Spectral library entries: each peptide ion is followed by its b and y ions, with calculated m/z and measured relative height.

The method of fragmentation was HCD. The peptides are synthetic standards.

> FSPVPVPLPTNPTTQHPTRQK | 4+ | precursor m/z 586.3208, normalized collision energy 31
mz:147.113 int:1082 <y(1)>
mz:235.108 int:432 <b(2)>
mz:398.551 int:168 <y(10)+++>
mz:431.229 int:566 <b(4)>
mz:470.248 int:258 <y(12)+++>
mz:498.273 int:218 <y(8)++>
mz:502.599 int:2698 <y(13)+++>
mz:528.282 int:1302 <b(5)>
mz:540.294 int:2065 <y(14)+++>
mz:572.644 int:471 <y(15)+++>
mz:597.323 int:2651 <y(10)++>
mz:627.350 int:3389 <b(6)>
mz:629.373 int:1542 <y(5)>
mz:654.344 int:1843 <y(11)++>
mz:671.041 int:513 <y(18)+++>
mz:704.868 int:1670 <y(12)++>
mz:753.395 int:10000 <y(13)++>
mz:766.432 int:2135 <y(6)>
mz:809.937 int:661 <y(14)++>
mz:837.487 int:320 <b(8)>
mz:858.463 int:2617 <y(15)++>
mz:956.502 int:491 <b(18)++>
mz:956.524 int:491 <y(17)++>
mz:1193.639 int:574 <y(10)>

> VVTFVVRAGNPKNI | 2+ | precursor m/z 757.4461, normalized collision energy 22
mz:199.144 int:2366 <b(2)>
mz:246.145 int:1619 <y(2)>
mz:300.192 int:1443 <b(3)>
mz:374.240 int:410 <y(3)>
mz:401.253 int:139 <b(7)++>
mz:447.260 int:1501 <b(4)>
mz:471.293 int:6841 <y(4)>
mz:522.303 int:208 <b(10)++>
mz:546.329 int:1694 <b(5)>
mz:570.830 int:354 <b(11)++>
mz:585.336 int:887 <y(5)>
mz:607.854 int:1371 <y(11)++>
mz:634.877 int:3264 <b(12)++>
mz:642.357 int:601 <y(6)>
mz:645.397 int:604 <b(6)>
mz:658.378 int:6855 <y(12)++>
mz:691.899 int:10000 <b(13)++>
mz:707.912 int:1008 <y(13)++>
mz:713.394 int:1049 <y(7)>
mz:801.498 int:1608 <b(7)>
mz:869.495 int:1572 <y(8)>
mz:872.535 int:768 <b(8)>
mz:929.557 int:1113 <b(9)>
mz:968.564 int:2047 <y(9)>
mz:1043.600 int:7021 <b(10)>
mz:1067.632 int:933 <y(10)>
mz:1214.700 int:546 <y(11)>
mz:1268.747 int:1315 <b(12)>
mz:1315.748 int:1159 <y(12)>

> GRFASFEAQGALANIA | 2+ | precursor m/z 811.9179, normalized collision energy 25
mz:214.130 int:676 <b(2)>
mz:388.219 int:1083 <y(4)>
mz:432.235 int:1523 <b(4)>
mz:519.267 int:1214 <b(5)>
mz:526.251 int:2300 <b(10)++>
mz:561.770 int:1054 <b(11)++>
mz:618.312 int:6943 <b(12)++>
mz:653.831 int:1263 <b(13)++>
mz:666.336 int:2556 <b(6)>
mz:710.852 int:3586 <b(14)++>
mz:767.394 int:10000 <b(15)++>
mz:795.378 int:2981 <b(7)>
mz:866.416 int:3860 <b(8)>
mz:994.474 int:4629 <b(9)>
mz:1051.496 int:2166 <b(10)>
mz:1235.617 int:4250 <b(12)>
mz:1306.654 int:947 <b(13)>

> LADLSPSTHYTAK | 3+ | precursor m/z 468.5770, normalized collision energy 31
mz:147.113 int:1964 <y(1)>
mz:185.128 int:3779 <b(2)>
mz:218.150 int:806 <y(2)>
mz:300.155 int:3293 <b(3)>
mz:319.198 int:682 <y(3)>
mz:404.203 int:485 <y(7)++>
mz:452.730 int:10000 <y(8)++>
mz:482.261 int:1370 <y(4)>
mz:496.246 int:7100 <y(9)++>
mz:552.788 int:771 <y(10)++>
mz:610.301 int:2368 <y(11)++>
mz:619.320 int:1567 <y(5)>
mz:645.820 int:1219 <y(12)++>
mz:720.367 int:1433 <y(6)>
mz:807.400 int:1721 <y(7)>
mz:904.452 int:7949 <y(8)>
mz:991.484 int:3687 <y(9)>